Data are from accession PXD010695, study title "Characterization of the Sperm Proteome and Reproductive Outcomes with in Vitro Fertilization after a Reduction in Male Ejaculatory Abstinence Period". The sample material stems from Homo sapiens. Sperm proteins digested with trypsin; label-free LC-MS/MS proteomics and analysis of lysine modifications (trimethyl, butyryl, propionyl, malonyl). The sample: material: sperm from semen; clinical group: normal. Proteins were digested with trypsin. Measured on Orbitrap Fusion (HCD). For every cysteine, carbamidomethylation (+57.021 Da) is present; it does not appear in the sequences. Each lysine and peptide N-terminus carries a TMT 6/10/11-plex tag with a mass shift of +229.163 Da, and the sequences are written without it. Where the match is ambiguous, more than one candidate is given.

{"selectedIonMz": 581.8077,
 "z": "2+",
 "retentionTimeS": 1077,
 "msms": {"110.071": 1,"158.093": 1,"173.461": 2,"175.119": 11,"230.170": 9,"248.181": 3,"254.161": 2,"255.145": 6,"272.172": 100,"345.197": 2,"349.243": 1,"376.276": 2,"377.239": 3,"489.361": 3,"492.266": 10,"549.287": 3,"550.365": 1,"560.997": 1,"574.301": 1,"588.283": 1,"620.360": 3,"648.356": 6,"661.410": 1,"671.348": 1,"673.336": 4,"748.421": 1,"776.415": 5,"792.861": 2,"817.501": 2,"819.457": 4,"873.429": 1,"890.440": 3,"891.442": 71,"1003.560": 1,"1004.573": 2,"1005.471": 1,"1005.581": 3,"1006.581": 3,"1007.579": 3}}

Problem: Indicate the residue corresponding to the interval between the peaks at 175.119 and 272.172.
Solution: They sit 97.053 apart, and that matches proline (P) (residue mass 97.053).

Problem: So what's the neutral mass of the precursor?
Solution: Multiplying (m/z − 1.00728) by 2 gives a neutral mass of 1161.601 Da.

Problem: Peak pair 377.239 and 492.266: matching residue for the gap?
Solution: Measured gap 115.027 versus residue mass 115.027: a match to aspartate (D).

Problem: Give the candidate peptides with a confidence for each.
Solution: {"FDGVQDPR": "near certain"}

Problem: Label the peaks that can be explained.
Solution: y_1-NH3 158.093, y_1 175.119, whole tag 230.170, y_2-H2O 254.161, y_2-NH3 255.145, y_2 272.172, a_1 349.243, b_1 377.239, b_2 492.266, b_3 549.287, a_4 620.360, b_4 648.356, y_6 671.348, a_5 748.421, b_5 776.415, b_6-H2O 873.429, b_6 891.442

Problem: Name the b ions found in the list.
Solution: b1, b2, b3, b4, b5 and b6.